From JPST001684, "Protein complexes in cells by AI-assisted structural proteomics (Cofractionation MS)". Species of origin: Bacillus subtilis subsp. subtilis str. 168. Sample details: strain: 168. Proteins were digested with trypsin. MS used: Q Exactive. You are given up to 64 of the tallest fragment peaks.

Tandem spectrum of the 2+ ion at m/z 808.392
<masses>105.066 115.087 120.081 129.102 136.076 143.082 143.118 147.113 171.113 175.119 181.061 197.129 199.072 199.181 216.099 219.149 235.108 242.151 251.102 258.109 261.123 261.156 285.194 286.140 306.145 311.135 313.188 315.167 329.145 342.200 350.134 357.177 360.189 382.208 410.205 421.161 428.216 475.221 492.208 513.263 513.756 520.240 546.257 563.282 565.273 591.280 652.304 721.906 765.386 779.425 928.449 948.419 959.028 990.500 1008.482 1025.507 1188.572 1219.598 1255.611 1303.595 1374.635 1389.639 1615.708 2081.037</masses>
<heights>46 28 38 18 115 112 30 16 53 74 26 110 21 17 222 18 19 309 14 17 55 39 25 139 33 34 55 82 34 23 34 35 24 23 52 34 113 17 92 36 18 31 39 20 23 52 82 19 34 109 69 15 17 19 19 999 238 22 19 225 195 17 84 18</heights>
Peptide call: AVAADYPYLSNFER (55%) or AAVADYPYLSNFER (35%)
Different peptides fit this precursor.
Precursor neutral mass: 1614.769 Da
Ion assignments (first sequence): 115.087 = int AA-CO, 120.081 = immonium F, 136.076 = immonium Y, 143.082 = int AA, 143.118 = a2, 171.113 = b2, 175.119 = y1, 242.151 = b3, 258.109 = int AAD, 261.123 = int YP, 285.194 = a4, 313.188 = b4, 315.167 = int LSN, 350.134 = int ADY, 357.177 = int VAAD, 410.205 = b5-H2O, 428.216 = b5, 513.263 = y8++, 563.282 = a6, 565.273 = y4, 591.280 = b6, 652.304 = y5, 765.386 = y6, 928.449 = y7, 1008.482 = y8-NH3, 1025.507 = y8, 1188.572 = y9, 1303.595 = y10, 1374.635 = y11